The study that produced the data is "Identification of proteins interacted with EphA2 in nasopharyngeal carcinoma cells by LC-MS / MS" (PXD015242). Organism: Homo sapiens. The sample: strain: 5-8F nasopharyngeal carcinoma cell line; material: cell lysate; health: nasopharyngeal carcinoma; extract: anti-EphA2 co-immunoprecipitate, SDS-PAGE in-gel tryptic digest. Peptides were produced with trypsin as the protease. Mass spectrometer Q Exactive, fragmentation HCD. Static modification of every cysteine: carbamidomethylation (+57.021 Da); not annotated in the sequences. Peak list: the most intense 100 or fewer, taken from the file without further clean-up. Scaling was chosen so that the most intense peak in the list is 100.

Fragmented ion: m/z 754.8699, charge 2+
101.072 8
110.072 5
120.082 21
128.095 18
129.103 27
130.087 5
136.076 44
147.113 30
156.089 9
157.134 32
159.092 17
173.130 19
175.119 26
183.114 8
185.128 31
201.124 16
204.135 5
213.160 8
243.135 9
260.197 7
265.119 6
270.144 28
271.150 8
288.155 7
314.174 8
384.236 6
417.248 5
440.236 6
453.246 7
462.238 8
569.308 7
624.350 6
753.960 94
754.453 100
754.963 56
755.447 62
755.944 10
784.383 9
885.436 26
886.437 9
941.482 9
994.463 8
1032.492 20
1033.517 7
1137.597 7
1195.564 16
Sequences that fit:
1) ALEYFTCALQHR [high]
Modified residues: only the fixed ones; Chemical formula: C67H101N19O19S; Precursor error: +0.7 ppm; Share of listed intensity explained: 31%; Cleavages seen: 8 of 11; Protein match: Superkiller complex protein 3 (SKIC3, Q6PGP7); Protein positions: 699-710; Species: Homo sapiens; Residues the ladder does not order: A1-L2, A8-L9, Q10-H11
Matched peaks: 136.076 immonium Y; 157.134 a2+; 185.128 b2+; 885.436 y7+; 175.119 y1+; 120.082 immonium F; 1032.492 y8+; 1195.564 y9+; 886.437 y7+ 13C; 784.383 y6+; 243.135 int(LE); 314.174 b3+; 101.072 immonium Q; 440.236 y3+; 624.350 y5+; 110.072 immonium H